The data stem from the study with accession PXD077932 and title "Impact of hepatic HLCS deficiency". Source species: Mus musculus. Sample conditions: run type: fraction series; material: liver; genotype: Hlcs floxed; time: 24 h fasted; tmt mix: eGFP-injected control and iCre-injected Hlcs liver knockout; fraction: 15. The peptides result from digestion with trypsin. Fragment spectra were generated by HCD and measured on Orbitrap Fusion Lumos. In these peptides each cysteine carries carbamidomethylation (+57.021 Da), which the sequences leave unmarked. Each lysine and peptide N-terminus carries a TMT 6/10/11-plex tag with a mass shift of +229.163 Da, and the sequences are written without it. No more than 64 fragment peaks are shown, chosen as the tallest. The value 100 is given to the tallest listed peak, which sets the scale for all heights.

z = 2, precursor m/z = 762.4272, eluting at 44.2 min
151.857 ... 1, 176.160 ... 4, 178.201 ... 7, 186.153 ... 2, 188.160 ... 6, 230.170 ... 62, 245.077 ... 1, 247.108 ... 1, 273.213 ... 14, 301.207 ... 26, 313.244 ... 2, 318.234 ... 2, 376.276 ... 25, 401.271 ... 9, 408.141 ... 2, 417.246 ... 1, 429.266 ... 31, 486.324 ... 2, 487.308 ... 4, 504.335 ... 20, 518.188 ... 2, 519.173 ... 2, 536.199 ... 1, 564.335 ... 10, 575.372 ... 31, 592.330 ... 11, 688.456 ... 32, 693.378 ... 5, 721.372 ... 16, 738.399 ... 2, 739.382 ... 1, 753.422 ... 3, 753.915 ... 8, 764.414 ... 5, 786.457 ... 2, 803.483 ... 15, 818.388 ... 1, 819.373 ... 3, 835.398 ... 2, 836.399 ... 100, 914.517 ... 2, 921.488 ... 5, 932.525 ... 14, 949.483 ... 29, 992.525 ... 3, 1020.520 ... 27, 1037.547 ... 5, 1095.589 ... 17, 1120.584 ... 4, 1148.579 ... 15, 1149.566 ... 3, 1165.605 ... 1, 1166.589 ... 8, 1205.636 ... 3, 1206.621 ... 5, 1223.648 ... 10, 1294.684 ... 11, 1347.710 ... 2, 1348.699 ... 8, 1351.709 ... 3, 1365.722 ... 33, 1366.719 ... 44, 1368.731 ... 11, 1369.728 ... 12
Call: AQYEDIAQK
Confidence: secure
Monoisotopic mass: 1522.8397 Da | Matched intensity: 76% | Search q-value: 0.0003 | Residues the ladder does not order: none
Peak annotations: y1 376.276 | y2 504.335 | y3 575.372 | y4 688.456 | y5 803.483 | y6 932.525 | y7 1095.589 | y8 1223.648 | b1 301.207 | b2 429.266 | b3 592.330 | b4 721.372 | b5 836.399 | b6 949.483 | b7 1020.520 | b8 1148.579 | y2-H2O 486.324 | y2-NH3 487.308 | y5-NH3 786.457 | y6-H2O 914.517 | y8-H2O 1205.636 | y8-NH3 1206.621 | b5-H2O 818.388 | b5-NH3 819.373 | a1 273.213 | a2 401.271 | a3 564.335 | a4 693.378 | a6 921.488 | a7 992.525 | a8 1120.584 | precursor-H2O 2+ 753.422 | precursor-NH3 2+ 753.915 | internal ED 245.077 | internal YED 408.141 | internal QYED 536.199 | whole tag 230.170